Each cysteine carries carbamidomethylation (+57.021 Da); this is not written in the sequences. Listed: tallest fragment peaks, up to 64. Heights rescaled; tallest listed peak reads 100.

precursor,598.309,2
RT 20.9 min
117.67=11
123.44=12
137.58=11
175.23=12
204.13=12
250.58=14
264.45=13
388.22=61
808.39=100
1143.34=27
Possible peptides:
1) IYRPYDPSGK (confidence 60%)
2) something else (confidence 40%)
Precursor neutral mass: 1194.603 Da
Fragment assignments: 204.13: y2, 388.22: y4, 808.39: b6

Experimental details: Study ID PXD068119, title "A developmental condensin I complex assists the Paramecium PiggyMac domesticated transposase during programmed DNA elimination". The sample originates from Paramecium tetraurelia. Protease used: trypsin. Acquisition instrument: timsTOF Pro 2.